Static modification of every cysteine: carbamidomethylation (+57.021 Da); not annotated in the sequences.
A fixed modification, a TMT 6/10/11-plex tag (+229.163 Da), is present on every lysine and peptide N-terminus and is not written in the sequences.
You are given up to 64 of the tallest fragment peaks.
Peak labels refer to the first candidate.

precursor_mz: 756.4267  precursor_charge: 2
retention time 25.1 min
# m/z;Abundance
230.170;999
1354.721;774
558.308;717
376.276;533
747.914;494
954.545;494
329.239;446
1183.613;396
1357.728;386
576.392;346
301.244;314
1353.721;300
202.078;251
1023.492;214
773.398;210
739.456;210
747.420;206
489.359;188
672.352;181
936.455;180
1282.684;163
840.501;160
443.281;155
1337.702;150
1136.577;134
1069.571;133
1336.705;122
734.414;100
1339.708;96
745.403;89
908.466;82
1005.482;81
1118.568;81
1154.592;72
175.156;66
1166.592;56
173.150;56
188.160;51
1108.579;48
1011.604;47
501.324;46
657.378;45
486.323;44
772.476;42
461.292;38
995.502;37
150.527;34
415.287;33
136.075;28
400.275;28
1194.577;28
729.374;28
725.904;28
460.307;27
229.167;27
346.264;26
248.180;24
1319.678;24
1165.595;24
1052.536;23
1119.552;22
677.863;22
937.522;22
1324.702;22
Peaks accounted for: y1 at 376.276, y2 at 489.359, y3 at 576.392, y4 at 739.456, y5 at 840.501, y6 at 954.545, y7 at 1069.571, y8 at 1183.613, b1 at 329.239, b2 at 443.281, b3 at 558.308, b4 at 672.352, b5 at 773.398, b6 at 936.455, b7 at 1023.492, b8 at 1136.577, y6-NH3 at 937.522, y7-NH3 at 1052.536, y8-H2O at 1165.595, y8-NH3 at 1166.592, b7-H2O at 1005.482, b8-H2O at 1118.568, b8-NH3 at 1119.552, a1 at 301.244, a2 at 415.287, a5 at 745.403, a6 at 908.466, a7 at 995.502, a8 at 1108.579, precursor-H2O^2 at 747.420, precursor-NH3^2 at 747.914, Y immonium at 136.075, cleaved tag at 230.170
Possible peptides:
1) VNDNTYSLK [0.99]
Molecular formula: C61[13C]8H112N14[15N]2O21 | Intensity explained: 70% | Cleavages seen: 8 of 8 | Measured neutral mass: 1510.839 Da | Stretches of unproven order: none

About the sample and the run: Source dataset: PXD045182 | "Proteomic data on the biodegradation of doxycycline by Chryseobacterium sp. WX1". The biological material was derived from Chryseobacterium sp. P567. Conditions of this sample: strain: WX1; material: cells; time: 24 h; medium: doxycycline degradation medium. The sample was digested using trypsin. Spectra from Orbitrap Exploris 480, fragmentation method HCD.